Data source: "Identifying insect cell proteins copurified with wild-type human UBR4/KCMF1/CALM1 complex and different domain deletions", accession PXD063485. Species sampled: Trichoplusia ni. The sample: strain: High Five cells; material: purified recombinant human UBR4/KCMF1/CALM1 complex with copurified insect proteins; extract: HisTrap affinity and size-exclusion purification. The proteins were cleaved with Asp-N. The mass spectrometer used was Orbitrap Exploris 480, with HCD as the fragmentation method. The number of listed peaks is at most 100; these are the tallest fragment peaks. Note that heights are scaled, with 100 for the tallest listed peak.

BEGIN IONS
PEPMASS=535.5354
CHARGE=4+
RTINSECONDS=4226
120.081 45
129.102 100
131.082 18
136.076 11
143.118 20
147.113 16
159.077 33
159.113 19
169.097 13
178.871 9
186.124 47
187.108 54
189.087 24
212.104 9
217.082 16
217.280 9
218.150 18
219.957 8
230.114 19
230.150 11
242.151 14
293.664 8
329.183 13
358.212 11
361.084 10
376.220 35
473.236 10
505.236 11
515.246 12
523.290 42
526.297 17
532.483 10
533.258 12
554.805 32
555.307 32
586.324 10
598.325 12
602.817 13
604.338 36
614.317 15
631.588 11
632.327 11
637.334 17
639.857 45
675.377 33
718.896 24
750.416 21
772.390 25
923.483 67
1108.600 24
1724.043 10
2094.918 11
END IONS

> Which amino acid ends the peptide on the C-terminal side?
Lysine, K.

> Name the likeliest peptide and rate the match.
1. DTTKSVASAAVGKGTELFGTAK (0.99)

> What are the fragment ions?
120.081 [F immonium]; 129.102 [y1-H2O]; 131.082 [int(AS-CO)]; 147.113 [y1]; 159.077 [int(AS)]; 159.113 [int(SV-CO)]; 169.097 [int(SV-H2O)]; 186.124 [int(GK)]; 187.108 [int(SV)]; 189.087 [a2]; 212.104 [int(ASA-H2O)]; 217.082 [b2]; 218.150 [y2]; 230.114 [int(ASA)]; 230.150 [int(TK)]; 242.151 [int(AAV)]; 329.183 [int(VASA)]; 358.212 [y4-H2O]; 376.220 [y4]; 515.246 [b5-H2O]; 523.290 [y5]; 526.297 [y10++]; 533.258 [b5]; 554.805 [y11++]; 555.307 [y11++ M+1]; 604.338 [y12++]; 614.317 [b6-H2O]; 632.327 [b6]; 639.857 [y13++]; 675.377 [y14++]; 718.896 [y15++]; 772.390 [b8-H2O]; 923.483 [y9]; 1108.600 [y11]

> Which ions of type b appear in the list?
b2, b5 and b6.

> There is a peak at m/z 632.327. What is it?
The ion b6 accounts for m/z 632.327: the first 6 residues (DTTKSV), charge 1+.

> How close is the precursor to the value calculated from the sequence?
Calc. m/z 535.5378, error -4.4 ppm.

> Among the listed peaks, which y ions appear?
y1, y2, y4, y5, y9, y10, y11, y12, y13, y14 and y15.